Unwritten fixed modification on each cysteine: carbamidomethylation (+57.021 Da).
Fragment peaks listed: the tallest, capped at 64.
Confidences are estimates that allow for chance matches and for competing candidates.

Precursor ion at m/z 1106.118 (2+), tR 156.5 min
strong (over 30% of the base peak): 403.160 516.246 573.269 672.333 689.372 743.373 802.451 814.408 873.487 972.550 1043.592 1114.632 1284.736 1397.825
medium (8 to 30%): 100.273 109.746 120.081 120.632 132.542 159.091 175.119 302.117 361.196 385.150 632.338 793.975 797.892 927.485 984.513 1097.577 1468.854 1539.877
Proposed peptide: [+27.9949]-STWLGVAALGLAAVALGTVAWR [high]
Chemical formula: C103H163N27O27
Theoretical neutral mass: 2210.2212 Da
Explained intensity: 87%
Bonds covered: 16 of 21
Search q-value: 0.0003
Precursor neutral mass: 2210.221 Da
Residues whose order the peaks leave open: S1-W3, G17-A20
Fragment annotation: 159.09 immonium W, 175.12 y1, 361.20 y2, 385.15 b3-H2O, 403.16 b3, 516.25 b4, 573.27 b5, 672.33 b6, 689.37 y6, 743.37 b7, 802.45 y7, 814.41 b8, 873.49 y8, 927.49 b9, 972.55 y9, 984.51 b10, 1043.59 y10, 1114.63 y11, 1284.74 y13, 1397.83 y14, 1468.85 y15, 1539.88 y16

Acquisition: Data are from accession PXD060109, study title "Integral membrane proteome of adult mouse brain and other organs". Species of origin: Mus musculus. Enzyme: trypsin.